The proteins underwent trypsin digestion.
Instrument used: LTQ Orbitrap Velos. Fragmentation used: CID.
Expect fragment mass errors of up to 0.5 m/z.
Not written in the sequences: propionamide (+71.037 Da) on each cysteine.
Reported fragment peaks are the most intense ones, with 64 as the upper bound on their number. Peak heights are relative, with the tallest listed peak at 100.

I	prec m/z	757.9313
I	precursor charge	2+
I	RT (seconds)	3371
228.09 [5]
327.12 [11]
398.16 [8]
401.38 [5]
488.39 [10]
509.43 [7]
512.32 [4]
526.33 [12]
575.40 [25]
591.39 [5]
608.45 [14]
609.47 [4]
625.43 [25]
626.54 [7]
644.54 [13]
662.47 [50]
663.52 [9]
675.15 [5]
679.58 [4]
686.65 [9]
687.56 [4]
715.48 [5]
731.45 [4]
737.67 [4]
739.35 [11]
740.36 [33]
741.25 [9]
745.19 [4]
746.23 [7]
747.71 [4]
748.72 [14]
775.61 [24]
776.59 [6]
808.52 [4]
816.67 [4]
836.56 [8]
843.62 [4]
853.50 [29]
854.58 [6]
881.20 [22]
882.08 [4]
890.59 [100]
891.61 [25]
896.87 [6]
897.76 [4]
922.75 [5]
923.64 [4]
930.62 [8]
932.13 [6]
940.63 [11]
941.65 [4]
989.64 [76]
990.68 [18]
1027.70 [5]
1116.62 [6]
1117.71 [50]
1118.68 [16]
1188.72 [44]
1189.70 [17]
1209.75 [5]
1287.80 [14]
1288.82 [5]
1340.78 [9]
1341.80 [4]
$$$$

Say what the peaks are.
228.09 = b2, 327.12 = b3, 398.16 = b4, 401.38 = y3, 488.39 = y4, 509.43 = b5-NH3, 526.33 = b5, 575.40 = y5, 608.45 = b6-NH3, 609.47 = b6-NH3 isotope, 625.43 = b6, 626.54 = b6 isotope, 644.54 = y12²⁺, 662.47 = y6, 663.52 = y6 isotope, 740.36 = b7, 741.25 = b7 isotope, 775.61 = y7, 776.59 = y7 isotope, 836.56 = b8-NH3, 853.50 = b8, 854.58 = b8 isotope, 890.59 = y8, 891.61 = y8 isotope, 940.63 = b9, 941.65 = b9 isotope, 989.64 = y9, 990.68 = y9 isotope, 1027.70 = b10, 1117.71 = y10, 1118.68 = y10 isotope, 1188.72 = y11, 1189.70 = y11 isotope, 1209.75 = b12-H2O, 1287.80 = y12, 1288.82 = y12 isotope, 1340.78 = b13, 1341.80 = b13 isotope

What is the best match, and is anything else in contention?
INVAQVDISSSLIR
Assignment confidence: almost certain, 99%

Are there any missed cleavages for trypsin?
None present.